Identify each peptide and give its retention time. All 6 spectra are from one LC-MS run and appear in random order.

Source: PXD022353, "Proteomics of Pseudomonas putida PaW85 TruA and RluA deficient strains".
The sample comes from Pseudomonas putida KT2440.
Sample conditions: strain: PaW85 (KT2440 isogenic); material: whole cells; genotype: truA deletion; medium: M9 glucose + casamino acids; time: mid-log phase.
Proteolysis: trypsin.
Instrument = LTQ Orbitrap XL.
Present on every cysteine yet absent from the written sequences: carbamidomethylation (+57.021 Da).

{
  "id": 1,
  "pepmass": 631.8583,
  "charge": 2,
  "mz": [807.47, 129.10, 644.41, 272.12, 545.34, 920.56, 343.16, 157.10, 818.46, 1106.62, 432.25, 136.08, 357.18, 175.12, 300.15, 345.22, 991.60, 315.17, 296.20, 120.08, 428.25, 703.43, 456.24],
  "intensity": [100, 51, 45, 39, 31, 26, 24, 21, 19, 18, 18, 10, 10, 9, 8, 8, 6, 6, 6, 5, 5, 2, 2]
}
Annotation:
m/z 175.12: y1
m/z 345.22: y3
m/z 432.25: y4
m/z 545.34: y5
m/z 644.41: y6
m/z 807.47: y7
m/z 920.56: y8
m/z 991.60: y9
m/z 1106.62: y10
m/z 157.10: b2
m/z 272.12: b3
m/z 343.16: b4
m/z 456.24: b5
m/z 129.10: a2
m/z 315.17: a4
m/z 428.25: a5
m/z 300.15: int. DAL
m/z 136.08: imm Y
Suggested sequence: GVDALYVLSGLR
Reliability: probable, 85%
Other possibilities: GVDALYVLSGIR, unlikely, 15%
These differ only by I and L, which have the same mass.
Eluted at 208.0 min

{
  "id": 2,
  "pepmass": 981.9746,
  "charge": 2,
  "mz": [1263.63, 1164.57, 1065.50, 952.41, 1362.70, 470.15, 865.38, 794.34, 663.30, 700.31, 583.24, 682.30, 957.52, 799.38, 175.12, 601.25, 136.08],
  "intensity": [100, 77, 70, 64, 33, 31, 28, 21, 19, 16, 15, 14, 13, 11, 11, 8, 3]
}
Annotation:
m/z 175.12: y1
m/z 663.30: y6
m/z 794.34: y7
m/z 865.38: y8
m/z 952.41: y9
m/z 1065.50: y10
m/z 1164.57: y11
m/z 1263.63: y12
m/z 1362.70: y13
m/z 601.25: b6
m/z 700.31: b7
m/z 799.38: b8
m/z 470.15: b5-H2O
m/z 583.24: b6-H2O
m/z 682.30: b7-H2O
Suggested sequence: EAGDDLVVVLSAMSGETNR
Reliability: confident, 99%
Other possibilities: -
Eluted at 232.6 min

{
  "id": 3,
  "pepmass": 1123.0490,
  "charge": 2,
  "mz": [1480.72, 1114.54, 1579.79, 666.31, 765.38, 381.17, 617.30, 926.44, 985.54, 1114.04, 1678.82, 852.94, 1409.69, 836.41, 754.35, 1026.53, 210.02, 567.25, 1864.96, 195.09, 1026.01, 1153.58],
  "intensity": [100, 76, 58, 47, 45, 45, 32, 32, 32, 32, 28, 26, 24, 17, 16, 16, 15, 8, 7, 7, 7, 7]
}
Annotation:
m/z 617.30: y6
m/z 754.35: y7
m/z 926.44: y9
m/z 1153.58: y11
m/z 1409.69: y13
m/z 1480.72: y14
m/z 1579.79: y15
m/z 1864.96: y17
m/z 1026.01: y18++
m/z 195.09: b2
m/z 381.17: b3
m/z 567.25: b4
m/z 666.31: b5
m/z 765.38: b6
m/z 836.41: b7
m/z 1114.04: precursor-H2O++
m/z 1114.54: precursor-NH3++
Suggested sequence: HGWWVVAQQQVTAHGGDVNR
Reliability: confident, 99%
Other possibilities: -
Eluted at 138.3 min

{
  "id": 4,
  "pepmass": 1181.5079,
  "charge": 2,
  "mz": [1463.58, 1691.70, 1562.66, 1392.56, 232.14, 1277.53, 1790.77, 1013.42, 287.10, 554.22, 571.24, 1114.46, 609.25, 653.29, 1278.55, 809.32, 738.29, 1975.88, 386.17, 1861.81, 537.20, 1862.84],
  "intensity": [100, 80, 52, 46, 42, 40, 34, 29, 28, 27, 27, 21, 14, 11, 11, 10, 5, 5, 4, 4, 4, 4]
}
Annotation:
m/z 232.14: y2
m/z 609.25: y5
m/z 738.29: y6
m/z 809.32: y7
m/z 1013.42: y9
m/z 1114.46: y10
m/z 1277.53: y11
m/z 1392.56: y12
m/z 1463.58: y13
m/z 1562.66: y14
m/z 1691.70: y15
m/z 1790.77: y16
m/z 1861.81: y17
m/z 287.10: b3
m/z 386.17: b4
m/z 571.24: b6
m/z 554.22: b6-NH3
m/z 653.29: b7-NH3
Suggested sequence: DNGVNAVEVADYTGFAEMMDGR with an M+1 precursor
Reliability: probable, 85%
Other possibilities: -
Eluted at 230.6 min

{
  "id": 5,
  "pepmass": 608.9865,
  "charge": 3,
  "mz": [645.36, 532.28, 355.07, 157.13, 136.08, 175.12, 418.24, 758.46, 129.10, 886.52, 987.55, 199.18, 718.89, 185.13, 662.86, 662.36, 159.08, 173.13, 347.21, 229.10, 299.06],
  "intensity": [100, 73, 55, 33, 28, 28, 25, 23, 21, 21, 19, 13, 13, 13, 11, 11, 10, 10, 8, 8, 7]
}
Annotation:
m/z 175.12: y1
m/z 347.21: y3
m/z 418.24: y4
m/z 532.28: y5
m/z 645.36: y6
m/z 758.46: y7
m/z 886.52: y9
m/z 987.55: y10
m/z 185.13: b2
m/z 157.13: a2
m/z 159.08: int. TG
m/z 136.08: imm Y
Suggested sequence: LADEFYVTGAIINAATR
Reliability: confident, 99%
Other possibilities: -
Eluted at 219.5 min

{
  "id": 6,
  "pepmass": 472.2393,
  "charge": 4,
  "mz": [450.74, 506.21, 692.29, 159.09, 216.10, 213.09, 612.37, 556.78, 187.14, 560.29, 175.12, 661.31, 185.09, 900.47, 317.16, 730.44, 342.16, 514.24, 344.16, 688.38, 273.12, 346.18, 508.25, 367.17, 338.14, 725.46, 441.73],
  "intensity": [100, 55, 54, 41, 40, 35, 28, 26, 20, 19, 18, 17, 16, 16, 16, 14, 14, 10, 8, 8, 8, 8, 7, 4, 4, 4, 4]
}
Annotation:
m/z 175.12: y1
m/z 560.29: y4
m/z 688.38: y5
m/z 900.47: y7
m/z 450.74: y7++
m/z 508.25: y8++
m/z 556.78: y9++
m/z 367.17: b3
m/z 514.24: b4
m/z 661.31: b5
m/z 441.73: y7-H2O++
m/z 213.09: b2-NH3
Suggested sequence: TQHFFLPDPDKTFHR
Reliability: confident, 99%
Other possibilities: -
Eluted at 129.1 min